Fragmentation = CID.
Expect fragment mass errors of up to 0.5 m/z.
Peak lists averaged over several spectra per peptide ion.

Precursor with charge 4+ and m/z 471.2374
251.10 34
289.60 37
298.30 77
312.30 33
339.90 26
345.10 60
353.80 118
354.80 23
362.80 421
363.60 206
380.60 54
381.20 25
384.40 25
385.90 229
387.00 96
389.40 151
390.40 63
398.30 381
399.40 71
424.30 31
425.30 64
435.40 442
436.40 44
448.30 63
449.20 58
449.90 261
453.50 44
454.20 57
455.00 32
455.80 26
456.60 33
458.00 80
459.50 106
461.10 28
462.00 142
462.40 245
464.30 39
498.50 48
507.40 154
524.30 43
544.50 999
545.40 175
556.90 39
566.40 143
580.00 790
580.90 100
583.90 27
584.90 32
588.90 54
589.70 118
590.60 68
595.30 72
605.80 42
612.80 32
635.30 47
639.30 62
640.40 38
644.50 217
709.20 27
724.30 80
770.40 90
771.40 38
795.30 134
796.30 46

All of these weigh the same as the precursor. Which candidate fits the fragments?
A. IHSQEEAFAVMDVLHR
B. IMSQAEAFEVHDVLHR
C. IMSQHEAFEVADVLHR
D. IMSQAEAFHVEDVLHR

Candidate A, IHSQEEAFAVMDVLHR. The matched b and y ions number 22 for A, 6 for B, 9 for C and 7 for D.

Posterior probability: 99%
Labelled peaks:
312.30  y2
425.30  y3
524.30  y4
639.30  y5
770.40  y6
385.90  y6++
435.40  y7++
544.50  y9++
580.00  y10++
644.50  y11++
251.10  b2
595.30  b5
724.30  b6
362.80  b6++
795.30  b7
398.30  b7++
507.40  b9++
771.40  y6 isotope
796.30  b7 isotope